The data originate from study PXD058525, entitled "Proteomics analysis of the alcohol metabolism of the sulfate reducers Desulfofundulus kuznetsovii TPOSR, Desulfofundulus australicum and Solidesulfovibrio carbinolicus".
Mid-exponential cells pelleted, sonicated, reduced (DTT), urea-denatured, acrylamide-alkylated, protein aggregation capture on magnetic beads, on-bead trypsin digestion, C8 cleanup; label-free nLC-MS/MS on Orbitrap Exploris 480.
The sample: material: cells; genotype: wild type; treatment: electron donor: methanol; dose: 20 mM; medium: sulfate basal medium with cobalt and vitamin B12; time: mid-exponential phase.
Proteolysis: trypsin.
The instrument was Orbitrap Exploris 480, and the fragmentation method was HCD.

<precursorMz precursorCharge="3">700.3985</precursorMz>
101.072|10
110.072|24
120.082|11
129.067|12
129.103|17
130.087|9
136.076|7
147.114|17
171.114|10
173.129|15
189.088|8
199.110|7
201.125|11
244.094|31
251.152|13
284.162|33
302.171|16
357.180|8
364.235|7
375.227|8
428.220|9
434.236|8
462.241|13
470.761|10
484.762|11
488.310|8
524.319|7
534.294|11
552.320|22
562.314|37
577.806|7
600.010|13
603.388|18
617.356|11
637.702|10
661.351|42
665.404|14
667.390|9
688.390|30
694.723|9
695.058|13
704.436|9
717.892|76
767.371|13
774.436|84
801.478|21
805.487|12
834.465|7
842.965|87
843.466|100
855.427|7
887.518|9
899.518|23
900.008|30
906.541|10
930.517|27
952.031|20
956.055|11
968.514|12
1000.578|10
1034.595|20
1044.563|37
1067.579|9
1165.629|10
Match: STLLHILGLLDRPTSGSYR [very likely]
Elemental formula: C93H155N27O28; Calculated monoisotopic mass: 2098.1535 Da; Matched intensity: 54%; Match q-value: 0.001; Source protein: Macrolide ABC transporter ATP-binding protein (C3Y92_12570, A0A4P6HN13); Position in protein: 57-75; Stretches of unproven order: S1-T2, G8-D11, P13-R19
Fragment ions:
* 110.072 = Imm-H
* 136.076 = Imm-Y
* 171.114 = internal LG
* 189.088 = b2
* 199.110 = internal PT
* 251.152 = internal LH
* 284.162 = b3-H2O
* 302.171 = b3
* 364.235 = internal LLH
* 462.241 = y8^2+
* 524.319 = a5
* 552.320 = b5
* 600.010 = y16^3+
* 637.702 = y17^3+
* 661.351 = y12^2+
* 665.404 = b6
* 694.723 = p-NH3^3+
* 695.058 = p-NH3^3+ M+1
* 717.892 = y13^2+
* 767.371 = y7
* 774.436 = y14^2+
* 842.965 = y15^2+
* 843.466 = y15^2+ M+1
* 899.518 = y16^2+
* 956.055 = y17^2+
Probably mixed in: GADLNELAELVEK [z=2] - b2 129.067, y1 147.114, b3 244.094, b4 357.180, y3 375.227, y4 488.310, y5 617.356, y6 688.390, y7 801.478, y8 930.517, y9 1044.563